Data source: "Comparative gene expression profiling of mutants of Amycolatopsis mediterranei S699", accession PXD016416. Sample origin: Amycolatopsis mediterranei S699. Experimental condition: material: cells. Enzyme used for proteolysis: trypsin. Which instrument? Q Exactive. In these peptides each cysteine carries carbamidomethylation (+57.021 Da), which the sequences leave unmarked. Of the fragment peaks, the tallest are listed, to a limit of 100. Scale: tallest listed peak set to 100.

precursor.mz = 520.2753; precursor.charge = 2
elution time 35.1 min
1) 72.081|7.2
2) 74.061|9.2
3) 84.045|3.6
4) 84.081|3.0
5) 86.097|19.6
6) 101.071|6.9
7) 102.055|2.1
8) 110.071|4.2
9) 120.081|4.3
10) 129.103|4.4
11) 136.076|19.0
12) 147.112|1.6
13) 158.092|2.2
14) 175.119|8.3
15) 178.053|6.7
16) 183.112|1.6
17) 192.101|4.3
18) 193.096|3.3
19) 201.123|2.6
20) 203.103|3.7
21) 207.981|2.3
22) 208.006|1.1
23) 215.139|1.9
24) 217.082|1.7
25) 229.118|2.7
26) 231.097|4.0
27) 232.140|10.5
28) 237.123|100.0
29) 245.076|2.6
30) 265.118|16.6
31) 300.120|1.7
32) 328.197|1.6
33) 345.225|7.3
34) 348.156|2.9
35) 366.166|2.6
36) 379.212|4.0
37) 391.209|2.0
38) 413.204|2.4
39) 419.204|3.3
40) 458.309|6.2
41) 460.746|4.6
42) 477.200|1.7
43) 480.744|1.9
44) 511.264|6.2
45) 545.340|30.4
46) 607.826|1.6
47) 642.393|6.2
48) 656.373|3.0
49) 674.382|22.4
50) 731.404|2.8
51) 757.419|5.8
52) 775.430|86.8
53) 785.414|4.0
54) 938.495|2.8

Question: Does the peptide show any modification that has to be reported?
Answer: The answer is no.

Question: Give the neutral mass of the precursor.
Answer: Computed: 1038.536 Da. Method: (m/z − 1.00728) × 2.

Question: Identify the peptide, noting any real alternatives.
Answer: TYTESLIGR (prob. 0.99)

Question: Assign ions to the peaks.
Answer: 74.061: a1 | 84.045: Imm-E-H2O | 86.097: Imm-L/I | 102.055: Imm-E | 136.076: Imm-Y | 158.092: y1-NH3 | 175.119: y1 | 183.112: int. SL-H2O | 201.123: int. SL | 203.103: int. TE-CO | 217.082: int. ES | 231.097: int. TE | 232.140: y2 | 237.123: a2 | 265.118: b2 | 328.197: y3-NH3 | 345.225: y3 | 348.156: b3-H2O | 366.166: b3 | 379.212: y7-H2O 2+ | 458.309: y4 | 460.746: y8-H2O 2+ | 477.200: b4-H2O | 511.264: prec-H2O 2+ | 545.340: y5 | 656.373: y6-H2O | 674.382: y6 | 757.419: y7-H2O | 775.430: y7 | 938.495: y8

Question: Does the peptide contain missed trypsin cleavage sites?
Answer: None were missed.